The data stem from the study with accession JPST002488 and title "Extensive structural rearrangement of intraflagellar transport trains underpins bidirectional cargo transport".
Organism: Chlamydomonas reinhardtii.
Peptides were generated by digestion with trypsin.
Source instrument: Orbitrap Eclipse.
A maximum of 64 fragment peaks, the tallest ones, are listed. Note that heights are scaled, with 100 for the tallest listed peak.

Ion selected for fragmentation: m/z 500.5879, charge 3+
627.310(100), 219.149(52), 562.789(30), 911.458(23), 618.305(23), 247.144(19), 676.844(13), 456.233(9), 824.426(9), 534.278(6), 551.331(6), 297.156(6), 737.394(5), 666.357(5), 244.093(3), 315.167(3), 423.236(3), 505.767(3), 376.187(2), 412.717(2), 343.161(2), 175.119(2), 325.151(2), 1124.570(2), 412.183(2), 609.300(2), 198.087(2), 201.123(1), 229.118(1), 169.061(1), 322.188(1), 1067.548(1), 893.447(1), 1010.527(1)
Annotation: 175.119 -> y1, 322.188 -> y2, 423.236 -> y3, 551.331 -> y4, 666.357 -> y5, 737.394 -> y6, 824.426 -> y7, 412.717 -> y7²⁺, 911.458 -> y8, 456.233 -> y8²⁺, 1010.527 -> y9, 505.767 -> y9²⁺, 1067.548 -> y10, 534.278 -> y10²⁺, 1124.570 -> y11, 562.789 -> y11²⁺, 627.310 -> y12²⁺, 676.844 -> y13²⁺, 247.144 -> b2, 376.187 -> b3, 893.447 -> y8-H2O, 618.305 -> y12-H2O²⁺, 219.149 -> a2, 201.123 -> int(VE-CO), 229.118 -> int(VE), 244.093 -> int(EGG), 315.167 -> int(ADK), 343.161 -> int(VEGG)
Candidate sequences:
1) FVEGGVSSADKTFR (99%)
Calculated monoisotopic mass: 1498.7416 Da | Intensity explained: 96% | Bond coverage: 13 of 13 | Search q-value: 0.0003